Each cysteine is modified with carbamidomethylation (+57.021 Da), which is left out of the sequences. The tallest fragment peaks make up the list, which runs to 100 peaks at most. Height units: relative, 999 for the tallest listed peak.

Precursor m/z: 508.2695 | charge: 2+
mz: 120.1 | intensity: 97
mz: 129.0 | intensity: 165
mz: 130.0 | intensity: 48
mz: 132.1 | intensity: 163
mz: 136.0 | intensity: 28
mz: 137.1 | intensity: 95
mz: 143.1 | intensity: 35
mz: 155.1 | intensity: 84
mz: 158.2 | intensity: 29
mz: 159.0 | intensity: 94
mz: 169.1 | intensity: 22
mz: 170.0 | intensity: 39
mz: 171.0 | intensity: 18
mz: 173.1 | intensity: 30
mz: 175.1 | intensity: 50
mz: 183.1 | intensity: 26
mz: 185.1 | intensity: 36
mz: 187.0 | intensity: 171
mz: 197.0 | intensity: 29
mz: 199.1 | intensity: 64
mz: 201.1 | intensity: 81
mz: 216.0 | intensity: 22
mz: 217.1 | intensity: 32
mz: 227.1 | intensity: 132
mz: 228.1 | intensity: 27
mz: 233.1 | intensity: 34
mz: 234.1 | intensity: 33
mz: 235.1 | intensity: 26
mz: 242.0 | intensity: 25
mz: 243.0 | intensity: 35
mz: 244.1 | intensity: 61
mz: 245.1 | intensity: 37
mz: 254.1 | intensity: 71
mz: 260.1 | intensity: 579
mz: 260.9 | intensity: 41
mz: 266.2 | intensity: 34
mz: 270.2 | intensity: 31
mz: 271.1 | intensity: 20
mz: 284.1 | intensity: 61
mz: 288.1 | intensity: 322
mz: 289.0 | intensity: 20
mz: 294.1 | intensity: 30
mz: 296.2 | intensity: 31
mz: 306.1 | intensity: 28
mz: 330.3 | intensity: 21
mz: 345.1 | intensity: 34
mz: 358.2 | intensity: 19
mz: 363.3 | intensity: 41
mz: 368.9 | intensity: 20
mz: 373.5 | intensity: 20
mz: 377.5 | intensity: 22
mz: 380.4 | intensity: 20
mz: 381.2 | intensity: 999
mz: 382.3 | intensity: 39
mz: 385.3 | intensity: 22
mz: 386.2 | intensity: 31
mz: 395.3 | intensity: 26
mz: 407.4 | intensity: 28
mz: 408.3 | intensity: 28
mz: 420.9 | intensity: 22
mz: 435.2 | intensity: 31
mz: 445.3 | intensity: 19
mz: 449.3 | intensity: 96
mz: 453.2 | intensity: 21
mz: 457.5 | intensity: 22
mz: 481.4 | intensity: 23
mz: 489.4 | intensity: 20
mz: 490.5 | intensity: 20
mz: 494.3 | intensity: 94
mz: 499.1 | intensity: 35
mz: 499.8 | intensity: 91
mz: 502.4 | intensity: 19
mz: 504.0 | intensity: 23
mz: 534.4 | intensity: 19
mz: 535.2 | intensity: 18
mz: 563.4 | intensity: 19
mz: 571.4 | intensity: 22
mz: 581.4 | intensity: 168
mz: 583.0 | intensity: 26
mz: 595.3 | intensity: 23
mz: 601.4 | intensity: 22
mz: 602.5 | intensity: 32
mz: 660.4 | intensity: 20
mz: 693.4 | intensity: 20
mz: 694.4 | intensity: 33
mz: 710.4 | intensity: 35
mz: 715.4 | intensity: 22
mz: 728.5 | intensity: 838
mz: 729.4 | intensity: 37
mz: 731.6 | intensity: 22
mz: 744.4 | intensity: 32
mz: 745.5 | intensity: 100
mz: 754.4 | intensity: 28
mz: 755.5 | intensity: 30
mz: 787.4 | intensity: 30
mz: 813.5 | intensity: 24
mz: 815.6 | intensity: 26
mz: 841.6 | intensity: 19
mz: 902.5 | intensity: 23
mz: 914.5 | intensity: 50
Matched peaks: {"381.2": "y3", "728.5": "y6", "260.1": "a2", "288.1": "b2", "581.4": "y5", "120.1": "Imm-F", "137.1": "y1-H2O", "494.3": "y4", "159.0": "Imm-W", "155.1": "y1", "284.1": "y2", "914.5": "y7", "382.3": "y3 M+1", "729.4": "y6 M+1", "710.4": "y6-H2O", "435.2": "b3", "270.2": "b2-H2O"}
Plausible peptides:
- TWFSIPEK[Label:13C(6)15N(2)] [confident, 99%]
Calculated monoisotopic mass: 1014.5266 Da; Error: -2.1 ppm; Explained intensity: 54%; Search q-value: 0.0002; Order taken from the database: none

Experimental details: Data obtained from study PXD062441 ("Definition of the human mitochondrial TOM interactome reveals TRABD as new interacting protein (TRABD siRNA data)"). Sample: Homo sapiens. Experimental condition: strain: HEK293 Flp-In T-REx; material: whole cell lysate; medium: SILAC DMEM high glucose with 10% dialyzed FBS; time: 72 h after siRNA transfection; silac mix: TRABD siRNA versus non-targeting siRNA. The digestion used trypsin. Precursors were fragmented using HCD; instrument: Orbitrap Ascend. MS2 resolution: low (0.5 m/z tolerance).